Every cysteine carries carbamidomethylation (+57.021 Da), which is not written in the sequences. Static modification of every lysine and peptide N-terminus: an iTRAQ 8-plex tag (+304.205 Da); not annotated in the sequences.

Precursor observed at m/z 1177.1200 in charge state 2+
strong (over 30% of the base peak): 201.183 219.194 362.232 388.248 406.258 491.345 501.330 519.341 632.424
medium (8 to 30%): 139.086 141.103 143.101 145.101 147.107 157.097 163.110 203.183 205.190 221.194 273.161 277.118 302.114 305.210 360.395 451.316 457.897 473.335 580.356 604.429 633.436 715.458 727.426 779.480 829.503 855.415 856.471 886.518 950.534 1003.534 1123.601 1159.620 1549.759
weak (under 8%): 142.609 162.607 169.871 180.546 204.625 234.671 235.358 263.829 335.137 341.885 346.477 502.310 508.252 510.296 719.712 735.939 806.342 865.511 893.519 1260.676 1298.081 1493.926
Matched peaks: 519.34 b2, 406.26 b1, 632.42 b3, 491.35 a2, 501.33 b2-H2O, 451.32 y1, 727.43 y3, 715.46 b4-CH4SO, 604.43 a3, 305.21 tag ion, 1003.53 y5, 829.50 b5-CH4SO, 580.36 y2, 856.47 y4, 1159.62 y7, 277.12 int. FE, 157.10 int. GV, 302.11 int. GPM[+15.9949]
Best candidate: TIIM[+15.9949]NGPM[+15.9949]GVFEFEK (confidence 0.99)
Modifications: oxidation on M4 and oxidation on M8
Elemental formula: C92[13C]14H169N23[15N]2O30S2
Mass error: -2.7 ppm
Explained intensity: 49%
Bond coverage: 9 of 14
Source protein: Phosphoglycerate kinase (PGK1, Q9M7P7)
Location: 356-370
Organism: Phaeodactylum tricornutum
Order taken from the database: M4-M8, G9-V10

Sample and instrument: This sample is of Phaeodactylum tricornutum origin. Sample details: material: cells. Protease: trypsin. Acquisition was done on LTQ Orbitrap Velos.